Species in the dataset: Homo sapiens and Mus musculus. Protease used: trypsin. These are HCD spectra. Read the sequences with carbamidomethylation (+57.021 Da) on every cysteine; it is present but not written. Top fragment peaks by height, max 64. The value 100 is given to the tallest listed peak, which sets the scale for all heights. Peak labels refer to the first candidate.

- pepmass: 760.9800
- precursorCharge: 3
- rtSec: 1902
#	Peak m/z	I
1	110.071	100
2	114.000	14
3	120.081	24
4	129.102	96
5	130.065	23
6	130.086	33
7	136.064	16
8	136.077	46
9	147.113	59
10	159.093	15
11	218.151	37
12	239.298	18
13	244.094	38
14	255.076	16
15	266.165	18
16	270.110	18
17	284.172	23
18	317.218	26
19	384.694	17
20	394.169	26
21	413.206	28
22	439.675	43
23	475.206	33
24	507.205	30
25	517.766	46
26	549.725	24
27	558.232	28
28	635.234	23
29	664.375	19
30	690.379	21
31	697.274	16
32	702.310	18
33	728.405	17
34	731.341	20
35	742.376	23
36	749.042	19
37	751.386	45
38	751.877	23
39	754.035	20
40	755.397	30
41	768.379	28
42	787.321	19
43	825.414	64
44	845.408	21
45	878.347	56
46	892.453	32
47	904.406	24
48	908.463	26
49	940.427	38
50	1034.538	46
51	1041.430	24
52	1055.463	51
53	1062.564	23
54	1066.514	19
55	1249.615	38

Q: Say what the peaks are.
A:
H immonium	110.071
y1-H2O	129.102
y1-NH3	130.086
Y immonium	136.077
y1	147.113
W immonium	159.093
internal QD	244.094
y2-H2O	266.165
internal DGP	270.110
y2	284.172
y6++	384.694
y7++	413.206
b7++	439.675
b4	475.206
b9++	549.725
b5	635.234
y12++	702.310
y6	768.379
y7	825.414
b7	878.347
y8	940.427
y9	1055.463

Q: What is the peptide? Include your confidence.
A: (ac)-TGHHCWGYGQDDGPSNWHK
Probability correct: 99%

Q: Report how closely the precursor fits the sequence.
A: The computed m/z is 760.9803; the error is therefore -0.4 ppm.